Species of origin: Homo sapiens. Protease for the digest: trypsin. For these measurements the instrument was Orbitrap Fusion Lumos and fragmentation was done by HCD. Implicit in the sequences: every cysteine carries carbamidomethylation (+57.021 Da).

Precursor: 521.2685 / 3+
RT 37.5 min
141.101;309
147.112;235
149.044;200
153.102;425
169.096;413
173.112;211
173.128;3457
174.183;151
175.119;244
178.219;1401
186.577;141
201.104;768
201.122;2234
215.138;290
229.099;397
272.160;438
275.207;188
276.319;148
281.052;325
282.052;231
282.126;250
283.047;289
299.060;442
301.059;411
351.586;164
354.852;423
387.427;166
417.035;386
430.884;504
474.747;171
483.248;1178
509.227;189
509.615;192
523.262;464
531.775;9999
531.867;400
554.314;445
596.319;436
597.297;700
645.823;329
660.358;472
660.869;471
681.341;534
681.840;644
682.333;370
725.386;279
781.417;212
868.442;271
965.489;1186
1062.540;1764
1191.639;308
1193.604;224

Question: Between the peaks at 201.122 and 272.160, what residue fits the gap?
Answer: gap=71.038; residue=alanine (A); residue mass=71.037

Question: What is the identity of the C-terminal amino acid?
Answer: Arginine, i.e. R.

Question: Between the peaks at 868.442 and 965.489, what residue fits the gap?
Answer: Difference 97.047, in line with proline (P) (residue mass 97.053).

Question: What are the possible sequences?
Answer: TVAPMPPAQDHK[+114.0429]R
ID confidence: secure

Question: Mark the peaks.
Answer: 175.119 y1 | 554.314 y3 | 868.442 y6 | 965.489 y7 | 483.248 y7++ | 1062.540 y8 | 531.775 y8++ | 645.823 y10++ | 430.884 y10+++ | 681.341 y11++ | 201.122 b2 | 272.160 b3 | 523.262 y8-NH3++ | 173.128 a2 | 141.101 int(AP-CO) | 169.096 int(AP) | 201.104 int(PM-CO) | 229.099 int(PM) | 681.840 y11++ isotope